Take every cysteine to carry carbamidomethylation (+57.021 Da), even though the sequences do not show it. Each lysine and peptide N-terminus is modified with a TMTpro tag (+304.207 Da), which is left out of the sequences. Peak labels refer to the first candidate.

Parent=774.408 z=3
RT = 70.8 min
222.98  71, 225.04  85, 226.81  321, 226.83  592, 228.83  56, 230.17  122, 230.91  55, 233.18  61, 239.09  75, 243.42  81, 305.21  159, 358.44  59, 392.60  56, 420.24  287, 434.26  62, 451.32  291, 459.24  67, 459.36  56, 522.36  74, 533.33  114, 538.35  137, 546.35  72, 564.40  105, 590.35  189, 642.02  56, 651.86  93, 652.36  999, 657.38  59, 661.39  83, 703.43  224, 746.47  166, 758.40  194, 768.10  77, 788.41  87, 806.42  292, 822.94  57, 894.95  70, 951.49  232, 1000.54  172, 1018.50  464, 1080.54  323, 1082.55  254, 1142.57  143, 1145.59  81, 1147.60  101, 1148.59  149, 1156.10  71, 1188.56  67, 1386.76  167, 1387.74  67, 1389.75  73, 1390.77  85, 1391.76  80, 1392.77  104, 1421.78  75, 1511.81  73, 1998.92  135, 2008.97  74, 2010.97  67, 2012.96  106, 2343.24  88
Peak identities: 305.21 = whole tag; 420.24 = b1; 451.32 = y1; 533.33 = b2; 538.35 = y2; 590.35 = b3; 652.36 = y8 2+; 758.40 = y10 2+; 788.41 = b5-H2O; 806.42 = b5; 894.95 = y13 2+; 951.49 = y14 2+; 1000.54 = y6; 1018.50 = b7
Peptide candidates:
#1 DIGSEPDFRPMSFSK | 99%
Modified residues: only the fixed ones
Formula: C91[13C]14H163N21[15N]4O31S
Cleavages seen: 8 of 14
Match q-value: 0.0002
Order taken from the database: S4-E5, P6-D7, F8-R9, P10-F13

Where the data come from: Enzyme used for proteolysis: trypsin. Source instrument: Orbitrap Fusion Lumos.